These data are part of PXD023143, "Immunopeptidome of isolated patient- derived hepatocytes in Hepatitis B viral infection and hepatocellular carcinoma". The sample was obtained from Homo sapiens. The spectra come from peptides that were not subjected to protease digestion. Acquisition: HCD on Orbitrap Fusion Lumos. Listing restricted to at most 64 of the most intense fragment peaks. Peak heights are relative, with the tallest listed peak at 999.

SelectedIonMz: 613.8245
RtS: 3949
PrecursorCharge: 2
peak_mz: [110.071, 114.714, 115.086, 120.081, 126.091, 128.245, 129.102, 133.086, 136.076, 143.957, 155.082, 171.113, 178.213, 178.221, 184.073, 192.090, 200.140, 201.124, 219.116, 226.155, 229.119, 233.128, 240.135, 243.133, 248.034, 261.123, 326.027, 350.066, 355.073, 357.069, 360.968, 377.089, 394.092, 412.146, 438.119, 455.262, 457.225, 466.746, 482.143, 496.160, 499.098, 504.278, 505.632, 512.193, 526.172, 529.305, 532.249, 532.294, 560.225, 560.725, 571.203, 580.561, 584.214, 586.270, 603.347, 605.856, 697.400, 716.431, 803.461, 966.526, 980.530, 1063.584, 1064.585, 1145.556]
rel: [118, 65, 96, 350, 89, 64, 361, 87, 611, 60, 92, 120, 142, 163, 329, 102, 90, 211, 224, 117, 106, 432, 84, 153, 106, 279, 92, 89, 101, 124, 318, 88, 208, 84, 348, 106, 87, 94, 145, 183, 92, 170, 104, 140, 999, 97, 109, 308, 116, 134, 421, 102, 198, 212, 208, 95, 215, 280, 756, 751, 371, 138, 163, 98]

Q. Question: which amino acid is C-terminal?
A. It is leucine or isoleucine (L/I).

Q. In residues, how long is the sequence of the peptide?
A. It has 10 residues.

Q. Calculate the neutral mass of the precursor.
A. The neutral mass is 1225.634 Da, from (m/z − 1.00728) × 2.

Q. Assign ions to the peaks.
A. y4 504.278, y5 +V 603.347, y6 +L 716.431, y7 +S 803.461, y8 +Y 966.526, y9 +P 1063.584, y9^2 532.294, b2 +YP 261.123, y2-18 243.133, a2 233.128, imm(Y) 136.076, y9 isotope 1064.585

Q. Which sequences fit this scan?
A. YPYSLVSREL (prob. 0.99)

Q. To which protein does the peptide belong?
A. Transmembrane protein 214 (TMEM214, Q6NUQ4), residues 169 to 178.

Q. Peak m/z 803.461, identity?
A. Peak at m/z 803.461, assigned y7: the last 7 residues (SLVSREL), charge 1+.

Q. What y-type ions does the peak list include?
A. y4, y5, y6, y7, y8 and y9.